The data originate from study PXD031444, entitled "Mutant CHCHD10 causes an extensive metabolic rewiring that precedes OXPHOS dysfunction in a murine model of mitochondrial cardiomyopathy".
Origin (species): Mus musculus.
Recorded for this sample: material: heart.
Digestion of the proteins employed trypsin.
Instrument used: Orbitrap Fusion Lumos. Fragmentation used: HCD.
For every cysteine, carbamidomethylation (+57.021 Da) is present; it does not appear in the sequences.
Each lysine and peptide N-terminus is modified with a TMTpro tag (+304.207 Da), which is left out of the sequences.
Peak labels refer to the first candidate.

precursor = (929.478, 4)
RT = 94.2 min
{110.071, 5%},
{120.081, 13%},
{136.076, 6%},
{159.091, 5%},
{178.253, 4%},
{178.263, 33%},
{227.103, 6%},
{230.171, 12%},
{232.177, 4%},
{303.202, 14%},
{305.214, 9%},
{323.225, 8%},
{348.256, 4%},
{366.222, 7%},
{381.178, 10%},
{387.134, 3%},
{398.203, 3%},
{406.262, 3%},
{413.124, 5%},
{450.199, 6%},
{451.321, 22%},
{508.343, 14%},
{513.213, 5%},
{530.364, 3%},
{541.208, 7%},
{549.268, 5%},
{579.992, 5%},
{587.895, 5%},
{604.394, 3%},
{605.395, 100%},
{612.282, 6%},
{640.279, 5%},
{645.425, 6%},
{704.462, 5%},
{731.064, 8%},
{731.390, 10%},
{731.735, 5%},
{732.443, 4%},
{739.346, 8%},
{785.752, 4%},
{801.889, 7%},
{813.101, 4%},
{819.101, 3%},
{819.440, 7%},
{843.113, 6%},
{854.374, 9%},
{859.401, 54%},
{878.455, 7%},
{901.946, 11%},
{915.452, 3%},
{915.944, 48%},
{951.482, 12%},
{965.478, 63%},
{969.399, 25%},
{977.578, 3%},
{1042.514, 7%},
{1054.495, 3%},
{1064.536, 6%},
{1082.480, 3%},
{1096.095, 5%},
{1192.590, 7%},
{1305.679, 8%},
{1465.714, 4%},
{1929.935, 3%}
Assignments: 451.321 y1 +K; 508.343 y2 +G; 605.395 y3 +P; 303.202 y3++; 704.462 y4 +V; 878.455 b6; 1064.536 b7 +W; 1192.590 b8 +Q; 1305.679 b9 +L; 1465.714 b10 +C; 801.889 b11++ +H; 859.401 b12++ +D; 915.944 b13++ +L; 1929.935 b14 +V; 965.478 b14++; 1042.514 b16++ +PG; 406.262 a1; 227.103 int(PE); 381.178 int(PGPE); 387.134 int(PEC); 413.124 int(CHD); 541.208 int(PGPEC); 640.279 int(PGPECV); 110.071 H immonium; 159.091 W immonium; 305.214 intact tag
Peptide candidates:
1. EASTGQWQLCHDLVPGPECVVDDLVPGK	high
Monoisotopic mass: 3713.8679 Da | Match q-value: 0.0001 | Source protein: Obscurin (Obscn, A2AAJ9) | Protein's organism: Mus musculus | Neutral mass: 3713.883 Da | Order not fixed by the main ion series: E1-Q6, P15-G16, P17-L24